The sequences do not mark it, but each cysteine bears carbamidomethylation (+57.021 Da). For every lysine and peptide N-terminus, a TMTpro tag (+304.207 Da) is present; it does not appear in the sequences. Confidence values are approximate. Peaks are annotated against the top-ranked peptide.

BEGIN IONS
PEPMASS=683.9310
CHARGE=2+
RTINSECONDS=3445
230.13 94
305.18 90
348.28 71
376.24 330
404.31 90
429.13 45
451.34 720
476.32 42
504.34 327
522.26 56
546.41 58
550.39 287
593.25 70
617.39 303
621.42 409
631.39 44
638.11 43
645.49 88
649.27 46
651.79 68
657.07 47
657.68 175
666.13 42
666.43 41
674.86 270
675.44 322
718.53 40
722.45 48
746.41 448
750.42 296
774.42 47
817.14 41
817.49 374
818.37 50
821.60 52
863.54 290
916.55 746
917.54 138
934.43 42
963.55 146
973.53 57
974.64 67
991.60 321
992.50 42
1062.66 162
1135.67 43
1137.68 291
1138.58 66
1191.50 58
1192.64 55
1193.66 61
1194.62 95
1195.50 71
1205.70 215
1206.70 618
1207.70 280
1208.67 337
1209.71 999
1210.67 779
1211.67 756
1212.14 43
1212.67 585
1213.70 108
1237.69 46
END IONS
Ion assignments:
mz,ion
451.34,y1
550.39,y2
621.42,y3
750.42,y4
863.54,y5
991.60,y6
376.24,b1
504.34,b2
617.39,b3
746.41,b4
817.49,b5
916.55,b6
973.53,y6-H2O
974.64,y6-NH3
348.28,a1
476.32,a2
718.53,a4
674.86,parent-H2O++
818.37,b5 isotope
917.54,b6 isotope
992.50,y6 isotope
Rank 1: AQLEAVK
Assignment confidence: highly likely, 90%
Not ruled out: VAAVEAAK, less likely, 10%
More than one peptide fits the precursor and some of the fragments.
Modified residues: only the fixed ones | Elemental formula: C49[13C]14H109N11[15N]4O17 | Calculated mass: 1365.8477 Da | Residues the ladder does not order: none

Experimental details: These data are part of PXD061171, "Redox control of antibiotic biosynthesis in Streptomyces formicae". Source species: Streptomyces formicae. Sample details: material: whole-cell biomass; medium: SFM agar; time: 5 days growth. Enzyme used for proteolysis: trypsin. MS/MS on Orbitrap Eclipse, fragmentation by CID. Low-resolution MS/MS; allow 0.5 m/z on fragment masses.